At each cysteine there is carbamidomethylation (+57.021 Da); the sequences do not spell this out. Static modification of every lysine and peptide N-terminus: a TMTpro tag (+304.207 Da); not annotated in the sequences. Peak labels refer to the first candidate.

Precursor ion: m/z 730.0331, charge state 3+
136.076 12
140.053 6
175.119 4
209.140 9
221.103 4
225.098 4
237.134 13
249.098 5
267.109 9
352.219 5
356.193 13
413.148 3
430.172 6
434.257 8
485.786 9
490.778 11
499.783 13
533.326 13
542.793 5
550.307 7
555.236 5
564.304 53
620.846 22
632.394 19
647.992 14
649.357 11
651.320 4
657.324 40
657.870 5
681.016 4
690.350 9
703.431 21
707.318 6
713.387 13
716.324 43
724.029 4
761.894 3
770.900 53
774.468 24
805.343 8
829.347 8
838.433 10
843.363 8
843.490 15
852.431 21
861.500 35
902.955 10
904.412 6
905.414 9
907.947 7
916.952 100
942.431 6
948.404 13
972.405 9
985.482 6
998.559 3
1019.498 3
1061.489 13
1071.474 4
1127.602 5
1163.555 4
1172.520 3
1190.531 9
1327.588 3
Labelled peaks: {"imm Y": 136.076, "int. HV-CO": 209.140, "int. SH": 225.098, "int. HV": 237.134, "int. HE-H2O": 249.098, "int. HE": 267.109, "y3": 356.193, "int. YEH": 430.172, "b1": 434.257, "b7-H2O 2+": 490.778, "b7 2+": 499.783, "b2": 533.326, "b8 2+": 564.304, "b9 2+": 620.846, "b3": 632.394, "b10 2+": 649.357, "b4": 703.431, "b11 2+": 713.387, "precursor-H2O 3+": 724.029, "b12-H2O 2+": 761.894, "b12 2+": 770.900, "b5": 774.468, "b6-H2O": 843.490, "b13 2+": 852.431, "b6": 861.500, "b14-H2O 2+": 907.947, "b14 2+": 916.952, "y8": 948.404, "b15 2+": 985.482, "b7": 998.559, "y9": 1061.489, "b8": 1127.602, "y10-H2O": 1172.520, "y10": 1190.531, "y11": 1327.588}
Sequence: EVVAASHELGQDYEHVT
Est. probability: 0.99
Chemical formula: C89[13C]7H147N23[15N]2O33
Theoretical neutral mass: 2187.0769 Da
Share of listed intensity explained: 69%
Bonds covered: 15 of 16
Protein's organism: Mus musculus
Specificity: one end was not made by the enzyme

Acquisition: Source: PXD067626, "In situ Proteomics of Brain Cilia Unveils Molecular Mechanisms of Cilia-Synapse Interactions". Organism: Mus musculus. Experimental condition: extract: streptavidin-enriched biotinylated proteins; fraction: fraction 2. The peptides come from proteins digested with trypsin. Note that fragmentation was by HCD.